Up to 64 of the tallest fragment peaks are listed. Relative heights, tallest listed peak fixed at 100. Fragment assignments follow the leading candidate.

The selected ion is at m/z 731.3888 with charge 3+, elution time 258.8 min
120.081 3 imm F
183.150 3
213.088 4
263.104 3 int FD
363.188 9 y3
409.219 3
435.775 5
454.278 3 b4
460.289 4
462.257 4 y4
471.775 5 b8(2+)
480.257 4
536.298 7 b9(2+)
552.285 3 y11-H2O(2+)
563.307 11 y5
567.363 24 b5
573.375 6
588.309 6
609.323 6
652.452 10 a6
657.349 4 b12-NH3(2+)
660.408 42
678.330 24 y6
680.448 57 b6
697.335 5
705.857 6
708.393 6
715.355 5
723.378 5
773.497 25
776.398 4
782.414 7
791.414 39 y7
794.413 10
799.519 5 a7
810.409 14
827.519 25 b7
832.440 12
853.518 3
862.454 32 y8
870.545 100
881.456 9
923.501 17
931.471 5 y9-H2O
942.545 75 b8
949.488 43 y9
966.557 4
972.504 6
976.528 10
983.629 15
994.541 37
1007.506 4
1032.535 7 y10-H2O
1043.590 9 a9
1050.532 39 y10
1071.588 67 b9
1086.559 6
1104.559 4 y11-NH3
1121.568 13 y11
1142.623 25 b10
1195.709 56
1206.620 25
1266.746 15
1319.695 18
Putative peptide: RPSILIFDEATSALDTVSEK - 99%
Elemental formula: C96H158N24O34; Mass error: +3.3 ppm; Intensity explained: 52%; Cleavages seen: 14 of 19; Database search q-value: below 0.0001; Protein's organism: Toxoplasma gondii; Order taken from the database: R1-I4, S18-K20
Likely also present: LSSNLASHLAPDLPLSLATLR/3 at m/z 730.42, with 460.289 is y4; 573.375 is y5; 660.408 is y6; 810.409 is b8; 870.545 is y8; 923.501 is b9; 983.629 is y9; 994.541 is b10; 1195.709 is y11; 1206.620 is b12; 1266.746 is y12; 1319.695 is b13

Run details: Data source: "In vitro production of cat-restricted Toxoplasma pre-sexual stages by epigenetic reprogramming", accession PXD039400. Organisms in this study: Homo sapiens and Toxoplasma gondii RH. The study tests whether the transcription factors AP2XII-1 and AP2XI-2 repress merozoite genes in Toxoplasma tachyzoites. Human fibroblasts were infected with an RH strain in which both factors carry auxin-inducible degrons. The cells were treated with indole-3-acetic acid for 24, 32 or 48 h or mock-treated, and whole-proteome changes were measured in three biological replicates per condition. Recorded for this sample: strain: RH AP2XII-1 mAID / AP2XI-2 mAID; material: infected human foreskin fibroblast cells; genotype: AP2XII-1 and AP2XI-2 conditional double knockdown (auxin-inducible degron); treatment: indole-3-acetic acid (AP2 depletion); time: 48 h; medium: DMEM with 10% fetal bovine serum. The digestion used trypsin. Data acquired on Q Exactive HF.